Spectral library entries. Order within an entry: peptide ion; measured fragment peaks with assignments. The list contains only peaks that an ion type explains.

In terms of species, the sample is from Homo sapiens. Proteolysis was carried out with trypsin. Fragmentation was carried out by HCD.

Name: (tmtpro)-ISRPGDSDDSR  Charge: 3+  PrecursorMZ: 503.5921
157.108, 22 y1-H2O
158.092, 95 y1-NH3
175.119, 150 y1
244.140, 35 y2-H2O
245.124, 76 y2-NH3
262.150, 999 y2
270.108, 47 int. PGD
305.213, 38 tag ion
331.219, 46 b3++
360.150, 23 y3-NH3
377.177, 168 y3
390.303, 19 a1
418.297, 51 b1
424.671, 23 y8++
465.769, 86 b6++
472.165, 19 int. PGDSD
492.203, 20 y4
497.587, 21 precursor-H2O+++
566.797, 68 b8++
579.235, 139 y5
587.192, 21 int. PGDSDD
624.311, 359 b9++
644.403, 61 b3-NH3
751.282, 27 y7
830.324, 35 y8-H2O
848.335, 90 y8
1074.438, 18 y10-NH3
Certainty: firm, 99%

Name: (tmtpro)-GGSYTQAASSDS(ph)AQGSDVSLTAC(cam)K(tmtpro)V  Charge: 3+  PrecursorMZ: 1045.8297
136.075, 175 immonium Y
212.103, 64 int. TQ-H2O
230.113, 77 int. TQ
305.213, 168 tag ion
362.235, 89 b1
388.145, 82 int. QGSD
419.256, 84 b2
506.288, 322 b3
550.387, 369 y2
641.356, 156 a4
669.351, 487 b4
710.417, 678 y3
752.388, 132 b5-H2O
765.423, 74 int. TAC(cam)K(tmtpro)
770.398, 488 b5
781.454, 657 y4
870.461, 111 a6
880.446, 125 b6-H2O
882.501, 823 y5
898.456, 725 b6
941.498, 96 a7
969.493, 824 b7
995.585, 318 y6
1012.535, 66 a8
1040.530, 999 b8
1064.606, 90 y7-H2O
1082.616, 757 y7
1109.551, 82 b9-H2O
1127.562, 415 b9
1181.686, 140 y8
1196.583, 86 b10-H2O
1214.594, 127 b10
1296.710, 152 y9
1329.620, 146 b11
1383.743, 92 y10
1398.641, 122 b12-H3PO4
1440.766, 272 y11
1469.679, 219 b13-H3PO4
1597.736, 79 b14-H3PO4
Certainty: firm, 98%

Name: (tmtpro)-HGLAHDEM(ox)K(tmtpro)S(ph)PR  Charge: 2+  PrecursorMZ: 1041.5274
175.118, 110 y1
255.145, 37 y2-NH3
272.171, 506 y2
305.214, 57 tag ion
341.192, 37 y3-H3PO4
414.277, 116 a1
442.271, 133 b1
499.293, 111 b2
584.382, 59 a3
612.376, 133 b3
683.413, 119 b4
773.492, 47 y4-H3PO4
820.472, 42 b5
935.498, 186 b6
992.534, 999 precursor-H3PO4++
1009.523, 288 precursor-CH4SO++
1032.519, 52 precursor-H2O++
1036.547, 33 a7
1049.569, 51 y6-H3PO4
1064.539, 53 b7
1164.602, 30 y7-H3PO4
1712.900, 115 b10-H3PO4
Certainty: firm, 99%